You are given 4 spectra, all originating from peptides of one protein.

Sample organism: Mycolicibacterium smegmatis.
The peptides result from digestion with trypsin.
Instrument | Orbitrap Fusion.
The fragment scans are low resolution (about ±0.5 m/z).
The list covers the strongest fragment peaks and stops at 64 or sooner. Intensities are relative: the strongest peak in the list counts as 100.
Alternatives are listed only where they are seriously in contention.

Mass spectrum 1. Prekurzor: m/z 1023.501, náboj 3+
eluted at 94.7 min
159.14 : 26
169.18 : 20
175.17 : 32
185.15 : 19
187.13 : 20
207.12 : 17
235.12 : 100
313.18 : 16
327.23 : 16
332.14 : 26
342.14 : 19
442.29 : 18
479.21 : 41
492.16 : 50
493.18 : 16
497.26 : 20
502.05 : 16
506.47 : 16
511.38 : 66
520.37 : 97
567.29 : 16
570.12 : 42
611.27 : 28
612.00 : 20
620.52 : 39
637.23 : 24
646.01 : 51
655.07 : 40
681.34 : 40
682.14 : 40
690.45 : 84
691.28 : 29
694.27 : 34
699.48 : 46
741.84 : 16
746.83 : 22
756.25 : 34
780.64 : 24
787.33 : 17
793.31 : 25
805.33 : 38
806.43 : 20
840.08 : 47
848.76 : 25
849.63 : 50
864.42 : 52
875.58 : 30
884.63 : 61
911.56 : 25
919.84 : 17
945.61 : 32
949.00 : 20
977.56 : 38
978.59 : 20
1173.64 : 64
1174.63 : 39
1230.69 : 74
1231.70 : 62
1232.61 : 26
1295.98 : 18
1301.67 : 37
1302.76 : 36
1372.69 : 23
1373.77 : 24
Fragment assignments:
| m/z | ion |
|---|---|
| 175.17 | y1+ |
| 492.16 | y3+ |
| 694.27 | y5+ |
| 793.31 | y6+ |
| 864.42 | y7+ |
| 977.56 | y8+ |
| 1173.64 | y10+ |
| 1230.69 | y11+ |
| 1301.67 | y12+ |
| 1372.69 | y13+ |
| 1295.98 | y26++ |
| 945.61 | y28+++ |
| 235.12 | b2+ |
| 479.21 | b4+ |
| 805.33 | b8+ |
| 520.37 | b10++ |
| 570.12 | b11++ |
| 620.52 | b12++ |
| 699.48 | b14++ |
| 756.25 | b15++ |
| 848.76 | b17++ |
| 884.63 | b18++ |
| 919.84 | b19++ |
| 332.14 | b3-H2O+ |
| 787.33 | b8-H2O+ |
| 746.83 | b15-H2O++ |
| 840.08 | b17-H2O++ |
| 875.58 | b18-H2O++ |
| 207.12 | a2+ |
| 159.14 | immonium W |
| 493.18 | y3+ isotope |
| 806.43 | b8+ isotope |
| 978.59 | y8+ isotope |
| 1174.63 | y10+ isotope |
| 1302.76 | y12+ isotope |
Candidate: HPDEPAGTPHVTSALADAAGPVIAVSDWMR
Confidence in the match: 0.99
Lower-ranked matches: none found

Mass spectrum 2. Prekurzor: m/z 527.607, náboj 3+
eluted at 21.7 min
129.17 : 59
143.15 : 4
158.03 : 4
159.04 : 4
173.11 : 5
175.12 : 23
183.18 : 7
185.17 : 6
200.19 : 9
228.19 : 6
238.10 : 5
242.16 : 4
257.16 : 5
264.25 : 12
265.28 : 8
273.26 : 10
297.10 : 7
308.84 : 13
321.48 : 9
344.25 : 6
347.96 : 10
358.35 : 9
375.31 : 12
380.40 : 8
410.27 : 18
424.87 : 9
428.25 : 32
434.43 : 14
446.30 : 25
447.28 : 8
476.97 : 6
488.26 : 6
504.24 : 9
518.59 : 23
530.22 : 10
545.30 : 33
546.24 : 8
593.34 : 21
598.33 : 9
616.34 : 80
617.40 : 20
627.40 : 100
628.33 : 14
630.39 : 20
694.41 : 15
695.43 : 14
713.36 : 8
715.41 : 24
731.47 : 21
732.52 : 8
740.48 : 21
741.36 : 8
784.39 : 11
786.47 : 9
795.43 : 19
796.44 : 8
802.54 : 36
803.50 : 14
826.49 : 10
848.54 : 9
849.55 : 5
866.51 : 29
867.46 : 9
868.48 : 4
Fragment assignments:
| m/z | ion |
|---|---|
| 175.12 | y1+ |
| 375.31 | y3+ |
| 446.30 | y4+ |
| 593.34 | y5+ |
| 297.10 | y5++ |
| 694.41 | y6+ |
| 795.43 | y7+ |
| 866.51 | y8+ |
| 545.30 | b6+ |
| 616.34 | b7+ |
| 308.84 | b7++ |
| 715.41 | b8+ |
| 358.35 | b8++ |
| 786.47 | b9+ |
| 257.16 | y2-NH3+ |
| 428.25 | y4-H2O+ |
| 424.87 | y8-H2O++ |
| 598.33 | b7-H2O+ |
| 273.26 | b3+ or b6++ |
| 447.28 | y4+ isotope |
| 546.24 | b6+ isotope |
| 617.40 | b7+ isotope |
| 796.44 | y7+ isotope |
| 867.46 | y8+ isotope |
Candidate: KGSGSQAVATTM(ox)ATVR
Confidence in the match: 0.99
Lower-ranked matches: none found

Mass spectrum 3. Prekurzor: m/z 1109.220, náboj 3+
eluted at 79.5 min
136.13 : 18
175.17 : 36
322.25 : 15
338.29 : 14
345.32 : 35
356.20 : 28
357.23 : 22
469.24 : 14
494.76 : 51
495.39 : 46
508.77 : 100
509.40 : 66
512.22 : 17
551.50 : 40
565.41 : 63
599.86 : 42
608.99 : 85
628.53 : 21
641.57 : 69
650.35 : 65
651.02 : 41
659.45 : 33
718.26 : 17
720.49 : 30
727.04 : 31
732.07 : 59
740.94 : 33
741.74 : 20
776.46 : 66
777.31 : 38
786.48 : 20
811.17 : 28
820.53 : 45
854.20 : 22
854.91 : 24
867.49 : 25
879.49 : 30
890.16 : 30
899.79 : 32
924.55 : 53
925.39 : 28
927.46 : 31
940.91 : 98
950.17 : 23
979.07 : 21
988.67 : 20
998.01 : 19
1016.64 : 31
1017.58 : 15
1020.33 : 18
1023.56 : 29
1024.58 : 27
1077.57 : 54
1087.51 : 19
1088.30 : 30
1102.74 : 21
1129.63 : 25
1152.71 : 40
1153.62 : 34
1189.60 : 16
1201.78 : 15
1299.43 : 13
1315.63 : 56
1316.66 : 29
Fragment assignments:
| m/z | ion |
|---|---|
| 175.17 | y1+ |
| 322.25 | y2+ |
| 469.24 | y3+ |
| 720.49 | y5+ |
| 867.49 | y6+ |
| 924.55 | y7+ |
| 1023.56 | y8+ |
| 1152.71 | y9+ |
| 1315.63 | y10+ |
| 356.20 | b3+ |
| 879.49 | b10+ |
| 1016.64 | b11+ |
| 508.77 | b11++ |
| 1129.63 | b12+ |
| 565.41 | b12++ |
| 608.99 | b13++ |
| 659.45 | b14++ |
| 740.94 | b15++ |
| 776.46 | b16++ |
| 599.86 | b19+++ |
| 1087.51 | b22++ |
| 1201.78 | b24++ |
| 338.29 | b3-H2O+ |
| 811.17 | b17-H2O++ |
| 890.16 | b19-H2O++ |
| 988.67 | a11+ |
| 512.22 | y8++ or b16-H2O+++ |
| 136.13 | immonium Y |
| 925.39 | y7+ isotope |
| 1017.58 | b11+ isotope |
| 1153.62 | y9+ isotope |
| 1316.66 | y10+ isotope |
Candidate: AQRPGVGVGGHISTYASSATLYEVGFNHFFR
Confidence in the match: 0.99
Lower-ranked matches: none found

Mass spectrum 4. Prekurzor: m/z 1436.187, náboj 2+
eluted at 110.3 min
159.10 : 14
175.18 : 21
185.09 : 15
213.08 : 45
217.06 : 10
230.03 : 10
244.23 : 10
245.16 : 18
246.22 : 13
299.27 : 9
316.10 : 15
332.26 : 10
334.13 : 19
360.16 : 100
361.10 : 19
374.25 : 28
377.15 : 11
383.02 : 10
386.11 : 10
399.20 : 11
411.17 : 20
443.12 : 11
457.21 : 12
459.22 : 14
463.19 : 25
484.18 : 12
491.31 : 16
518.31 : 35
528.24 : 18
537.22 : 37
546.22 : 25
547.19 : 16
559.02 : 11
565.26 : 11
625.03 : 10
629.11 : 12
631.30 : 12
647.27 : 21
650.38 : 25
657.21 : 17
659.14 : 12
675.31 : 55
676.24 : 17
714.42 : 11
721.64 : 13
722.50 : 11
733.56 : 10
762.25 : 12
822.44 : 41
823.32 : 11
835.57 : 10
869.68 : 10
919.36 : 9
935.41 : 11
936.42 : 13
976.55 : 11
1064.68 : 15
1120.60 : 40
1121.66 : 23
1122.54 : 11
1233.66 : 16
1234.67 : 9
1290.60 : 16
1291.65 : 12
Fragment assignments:
| m/z | ion |
|---|---|
| 175.18 | y1+ |
| 246.22 | y2+ |
| 374.25 | y3+ |
| 537.22 | y4+ |
| 650.38 | y5+ |
| 835.57 | y7+ |
| 1120.60 | y10+ |
| 1233.66 | y11+ |
| 1290.60 | y12+ |
| 245.16 | b2+ |
| 457.21 | b4+ |
| 919.36 | b7+ |
| 217.06 | a2+ |
| 159.10 | immonium W |
| 1121.66 | y10+ isotope |
| 1234.67 | y11+ isotope |
| 1291.65 | y12+ isotope |
Candidate: LMPDFWEFPTVSMGLGPMNAIYQAR
Confidence in the match: 0.99
Lower-ranked matches: none found

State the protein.
Pyruvate dehydrogenase E1 component (aceE, A0R0B0).

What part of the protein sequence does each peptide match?
AQRPGVGVGGHISTYASSATLYEVGFNHFFR (124-154), LMPDFWEFPTVSMGLGPMNAIYQAR (212-236), KGSGSQAVATTMATVR (519-534), HPDEPAGTPHVTSALADAAGPVIAVSDWMR (814-843).

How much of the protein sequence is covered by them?
Together they cover 102 out of 929 residues (11%).